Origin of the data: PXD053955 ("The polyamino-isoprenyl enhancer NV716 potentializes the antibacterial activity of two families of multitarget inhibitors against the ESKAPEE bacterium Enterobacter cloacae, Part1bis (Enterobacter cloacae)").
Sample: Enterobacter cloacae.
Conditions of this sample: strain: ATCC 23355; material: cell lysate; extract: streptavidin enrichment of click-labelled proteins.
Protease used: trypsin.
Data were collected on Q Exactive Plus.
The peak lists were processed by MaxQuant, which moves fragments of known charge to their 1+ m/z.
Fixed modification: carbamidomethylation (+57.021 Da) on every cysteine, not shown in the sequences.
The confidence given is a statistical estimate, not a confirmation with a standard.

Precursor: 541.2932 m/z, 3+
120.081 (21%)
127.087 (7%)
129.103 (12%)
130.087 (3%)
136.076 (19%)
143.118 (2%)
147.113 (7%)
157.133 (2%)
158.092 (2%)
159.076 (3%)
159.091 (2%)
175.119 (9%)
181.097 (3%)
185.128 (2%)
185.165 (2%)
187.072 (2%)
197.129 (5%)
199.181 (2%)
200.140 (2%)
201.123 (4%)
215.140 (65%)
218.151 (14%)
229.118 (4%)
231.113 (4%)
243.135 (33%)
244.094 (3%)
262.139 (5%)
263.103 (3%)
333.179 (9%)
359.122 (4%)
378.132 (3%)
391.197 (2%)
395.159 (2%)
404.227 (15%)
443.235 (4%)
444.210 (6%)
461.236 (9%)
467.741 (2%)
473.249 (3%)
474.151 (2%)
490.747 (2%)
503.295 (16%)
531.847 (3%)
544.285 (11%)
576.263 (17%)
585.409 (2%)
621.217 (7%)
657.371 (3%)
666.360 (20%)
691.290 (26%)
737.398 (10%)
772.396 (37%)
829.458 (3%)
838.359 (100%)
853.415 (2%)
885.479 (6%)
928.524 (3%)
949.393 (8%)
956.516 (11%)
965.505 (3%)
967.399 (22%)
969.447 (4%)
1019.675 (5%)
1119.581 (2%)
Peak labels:
ion	m/z
immonium Y	136.076
b3^2	158.092
y1	175.119
y4	404.227
b5	473.249
y5	503.295
b6	544.285
b7	657.371
y6	666.360
y7	737.398
b8	772.396
b9	885.479
a10	928.524
b10	956.516
y9	965.505
b11	1119.581
Putative peptide: RTGSAALDLAYVATGR
Posterior probability: 0.99
Mods: none | Chemical formula: C69H116N22O23 | Calculated monoisotopic mass: 1620.8584 Da | Mass error: -0.4 ppm | Intensity explained: 27% | Backbone bonds with an ion: 10 of 15 | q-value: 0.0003 | Observed mass: 1620.858 Da